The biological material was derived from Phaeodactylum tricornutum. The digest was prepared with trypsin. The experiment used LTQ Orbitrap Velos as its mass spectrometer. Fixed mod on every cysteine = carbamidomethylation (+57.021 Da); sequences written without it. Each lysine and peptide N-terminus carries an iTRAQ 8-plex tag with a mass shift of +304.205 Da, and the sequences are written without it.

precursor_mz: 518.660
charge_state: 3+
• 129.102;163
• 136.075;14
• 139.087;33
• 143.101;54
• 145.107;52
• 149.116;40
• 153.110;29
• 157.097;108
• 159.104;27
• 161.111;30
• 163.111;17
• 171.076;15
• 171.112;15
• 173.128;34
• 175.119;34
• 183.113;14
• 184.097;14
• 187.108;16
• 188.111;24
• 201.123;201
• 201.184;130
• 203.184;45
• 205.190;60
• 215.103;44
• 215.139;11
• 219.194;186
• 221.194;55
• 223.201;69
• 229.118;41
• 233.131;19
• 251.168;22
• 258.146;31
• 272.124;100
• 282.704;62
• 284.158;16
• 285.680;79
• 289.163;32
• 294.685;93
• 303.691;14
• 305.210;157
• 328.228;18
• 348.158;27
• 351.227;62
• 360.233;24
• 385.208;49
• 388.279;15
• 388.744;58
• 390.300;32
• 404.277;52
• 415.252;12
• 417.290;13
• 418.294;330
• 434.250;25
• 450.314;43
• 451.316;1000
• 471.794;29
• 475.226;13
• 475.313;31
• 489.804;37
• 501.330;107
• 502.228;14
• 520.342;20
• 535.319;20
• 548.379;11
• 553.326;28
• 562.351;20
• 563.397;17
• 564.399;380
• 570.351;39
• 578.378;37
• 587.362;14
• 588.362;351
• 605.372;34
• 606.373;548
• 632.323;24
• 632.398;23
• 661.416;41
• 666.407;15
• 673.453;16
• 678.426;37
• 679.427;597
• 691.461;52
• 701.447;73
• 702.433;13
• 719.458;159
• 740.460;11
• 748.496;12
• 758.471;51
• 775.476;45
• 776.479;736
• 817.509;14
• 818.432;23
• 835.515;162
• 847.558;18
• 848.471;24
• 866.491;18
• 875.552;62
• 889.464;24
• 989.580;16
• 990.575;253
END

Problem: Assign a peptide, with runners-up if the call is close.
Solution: {"LTSLGVDLK": "confident"}

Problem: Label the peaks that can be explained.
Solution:
451.32	y1
776.48	b5
679.43	y3
606.37	b3
564.40	y2
588.36	b3-H2O
418.29	b1
990.58	b7
201.12	int. SL
129.10	int. GV-CO
835.52	y5
719.46	b4
305.21	tag ion
157.10	int. GV
501.33	b2-H2O
272.12	int. GVD
701.45	b4-H2O
282.70	y2 2+
875.55	b6
691.46	a4
758.47	b5-H2O
385.21	int. LGVD
215.10	int. VD
229.12	int. DL
661.42	y3-H2O
578.38	a3
173.13	int. SL-CO
390.30	a1
258.15	int. SLG
847.56	a6
187.11	int. VD-CO
171.11	int. LG
817.51	y5-H2O
183.11	int. SL-H2O

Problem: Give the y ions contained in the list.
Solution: y1, y2, y3 and y5.

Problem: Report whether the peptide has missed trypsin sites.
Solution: It has none.